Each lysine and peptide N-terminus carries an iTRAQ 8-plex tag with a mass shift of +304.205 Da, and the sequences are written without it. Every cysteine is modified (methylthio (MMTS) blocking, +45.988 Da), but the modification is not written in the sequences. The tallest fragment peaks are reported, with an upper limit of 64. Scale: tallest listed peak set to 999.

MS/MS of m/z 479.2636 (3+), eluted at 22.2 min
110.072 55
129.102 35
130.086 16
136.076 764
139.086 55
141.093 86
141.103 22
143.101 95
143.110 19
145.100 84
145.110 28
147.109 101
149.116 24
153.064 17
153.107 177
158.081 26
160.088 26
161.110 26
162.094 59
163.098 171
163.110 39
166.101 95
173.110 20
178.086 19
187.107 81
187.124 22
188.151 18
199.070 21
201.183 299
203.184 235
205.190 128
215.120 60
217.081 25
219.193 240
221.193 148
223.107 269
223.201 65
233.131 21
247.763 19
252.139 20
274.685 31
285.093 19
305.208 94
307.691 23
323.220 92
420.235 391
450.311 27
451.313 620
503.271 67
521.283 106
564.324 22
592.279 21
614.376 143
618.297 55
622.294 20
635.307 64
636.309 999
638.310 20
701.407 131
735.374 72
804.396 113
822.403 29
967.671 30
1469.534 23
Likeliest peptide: DTDVSYK
Posterior probability: 99%
Theoretical neutral mass: 1434.7816 Da
Error: -8.8 ppm
Cleavages seen: 6 of 6
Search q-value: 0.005
Order taken from the database: none
Assigned peaks:
  136.076 immonium Y
  187.107 int(VS)
  199.070 int(TD-H2O)
  217.081 int(TD)
  305.208 tag ion
  307.691 y2++
  420.235 b1
  451.313 y1
  503.271 b2-H2O
  521.283 b2
  614.376 y2
  618.297 b3-H2O
  636.309 b3
  701.407 y3
  735.374 b4
  804.396 b5-H2O
  822.403 b5

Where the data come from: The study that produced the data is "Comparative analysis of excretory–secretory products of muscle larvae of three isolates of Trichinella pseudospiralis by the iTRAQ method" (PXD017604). Sampled organism(s): Trichinella pseudospiralis. Conditions of this sample: material: excretory-secretory products of muscle larvae; time: muscle larva stage; isolates mixed: USA, Australia, Russia (2 channels each). The digesting enzyme was trypsin. Acquisition was done on Q Exactive.